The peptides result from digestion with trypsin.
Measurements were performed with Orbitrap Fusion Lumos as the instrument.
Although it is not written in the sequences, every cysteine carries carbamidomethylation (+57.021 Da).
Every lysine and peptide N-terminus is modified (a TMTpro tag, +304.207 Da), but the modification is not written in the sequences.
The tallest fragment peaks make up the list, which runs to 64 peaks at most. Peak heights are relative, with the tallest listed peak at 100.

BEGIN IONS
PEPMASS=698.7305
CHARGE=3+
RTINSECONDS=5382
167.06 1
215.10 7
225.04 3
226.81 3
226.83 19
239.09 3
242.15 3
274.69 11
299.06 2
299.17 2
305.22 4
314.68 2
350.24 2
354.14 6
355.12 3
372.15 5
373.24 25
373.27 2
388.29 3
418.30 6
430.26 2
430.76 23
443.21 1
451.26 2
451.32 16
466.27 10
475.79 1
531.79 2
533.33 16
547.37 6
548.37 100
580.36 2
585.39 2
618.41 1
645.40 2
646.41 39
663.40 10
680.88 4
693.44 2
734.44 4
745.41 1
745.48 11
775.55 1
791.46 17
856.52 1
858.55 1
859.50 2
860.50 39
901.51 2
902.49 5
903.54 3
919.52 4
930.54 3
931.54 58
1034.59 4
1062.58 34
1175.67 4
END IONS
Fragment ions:
| m/z | ion |
|---|---|
| 451.32 | y(1) |
| 548.37 | y(2) |
| 274.69 | y(2) 2+ |
| 663.40 | y(3) |
| 734.44 | y(4) |
| 791.46 | y(5) |
| 919.52 | y(6) |
| 418.30 | b(1) |
| 533.33 | b(2) |
| 646.41 | b(3) |
| 745.48 | b(4) |
| 860.50 | b(5) |
| 931.54 | b(6) |
| 1062.58 | b(7) |
| 1175.67 | b(8) |
| 901.51 | y(6)-H2O |
| 902.49 | y(6)-NH3 |
| 451.26 | y(6)-H2O 2+ |
| 618.41 | a(3) |
| 903.54 | a(6) |
| 1034.59 | a(7) |
| 215.10 | int VD |
| 242.15 | int IQ |
| 299.17 | int IQG |
| 372.15 | int QGAD |
| 305.22 | intact tag |
Call: LDLVDAMIQGADPK (99%)
PTMs: only the fixed ones
Elemental formula: C80[13C]14H158N18[15N]4O28S
Calculated monoisotopic mass: 2093.1688 Da
Error: +0.4 ppm
Matched intensity: 74%
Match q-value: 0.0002
Order not fixed by the main ion series: none